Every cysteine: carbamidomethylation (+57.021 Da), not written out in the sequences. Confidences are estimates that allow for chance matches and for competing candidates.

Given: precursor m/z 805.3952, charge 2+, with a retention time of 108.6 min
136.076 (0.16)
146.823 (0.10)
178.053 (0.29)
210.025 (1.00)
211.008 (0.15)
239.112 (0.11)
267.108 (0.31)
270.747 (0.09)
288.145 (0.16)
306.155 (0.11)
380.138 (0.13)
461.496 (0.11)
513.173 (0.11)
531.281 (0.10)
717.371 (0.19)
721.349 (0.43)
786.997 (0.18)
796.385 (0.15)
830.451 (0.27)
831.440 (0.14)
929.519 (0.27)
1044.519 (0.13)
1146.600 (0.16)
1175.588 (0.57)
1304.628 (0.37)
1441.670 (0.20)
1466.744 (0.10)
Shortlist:
1. APHEMDVIWLNER - 99%
Modifications: none
Formula: C71H108N20O21S
Share of listed intensity explained: 55%
Backbone bonds with an ion: 7 of 12
Precursor neutral mass: 1608.776 Da
Residues the ladder does not order: A1-P2, M5-D6, L10-R13
Labelled peaks: internal HE-CO at 239.112, internal HE at 267.108, b3-H2O at 288.145, b3 at 306.155, internal HEMD at 513.173, y4 at 531.281, y5 at 717.371, y11^2 at 721.349, parent-H2O^2 at 796.385, y6 at 830.451, y7 at 929.519, y9 at 1175.588, y10 at 1304.628, y11 at 1441.670

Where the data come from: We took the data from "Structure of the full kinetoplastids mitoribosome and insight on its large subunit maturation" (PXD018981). Species in the dataset: Leishmania tarentolae and Trypanosoma cruzi cruzi. Protease used: trypsin. Mass spectrometer: Q Exactive.